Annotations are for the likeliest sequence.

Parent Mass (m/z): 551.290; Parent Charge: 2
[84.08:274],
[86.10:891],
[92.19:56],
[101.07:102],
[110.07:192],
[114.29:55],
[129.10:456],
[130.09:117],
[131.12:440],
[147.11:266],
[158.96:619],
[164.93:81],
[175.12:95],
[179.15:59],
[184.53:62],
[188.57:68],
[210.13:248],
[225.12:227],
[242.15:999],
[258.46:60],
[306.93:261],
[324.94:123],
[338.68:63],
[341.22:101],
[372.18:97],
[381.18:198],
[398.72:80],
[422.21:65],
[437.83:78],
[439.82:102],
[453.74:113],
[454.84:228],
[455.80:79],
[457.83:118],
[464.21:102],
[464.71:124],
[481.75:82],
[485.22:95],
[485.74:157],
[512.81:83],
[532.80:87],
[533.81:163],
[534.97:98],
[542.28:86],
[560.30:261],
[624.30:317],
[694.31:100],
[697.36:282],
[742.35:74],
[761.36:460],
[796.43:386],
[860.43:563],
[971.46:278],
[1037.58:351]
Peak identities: 147.11 y1, 624.30 y5, 761.36 y6, 381.18 y6^2, 860.43 y7, 242.15 b2, 341.22 b3, 129.10 y1-18, 130.09 y1-17, 560.30 y5-64, 697.36 y6-64, 372.18 y6-18^2, 796.43 y7-64, 971.46 y8-17, 485.74 y8-18^2, 225.12 b2-17, 542.28 precursor-18^2, 485.22 int VHTM[Oxidation], 84.08 K-17 immonium, 86.10 L/I immonium, 101.07 Q immonium, 110.07 H immonium
Candidate sequences: {"LQVHTM[Oxidation]TQK": 0.99}
PTMs: oxidation on M6 | Monoisotopic mass: 1100.5648 Da | Intensity explained: 61% | Backbone bonds with an ion: 4 of 8 | Organism: Candidatus Nitrosocaldus | Neutral mass: 1100.565 Da

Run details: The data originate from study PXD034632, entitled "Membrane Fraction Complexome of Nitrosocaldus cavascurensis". In terms of species, the sample is from Candidatus Nitrosocaldus cavascurensis. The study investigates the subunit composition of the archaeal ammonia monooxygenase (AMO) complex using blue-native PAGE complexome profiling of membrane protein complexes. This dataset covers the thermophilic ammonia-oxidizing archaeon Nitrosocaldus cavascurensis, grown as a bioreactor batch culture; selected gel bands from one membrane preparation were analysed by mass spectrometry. The protein sample was treated with trypsin for digestion. Instrument | Q Exactive HF. Fragment peaks have been charge-reduced to 1+ wherever their charge could be determined.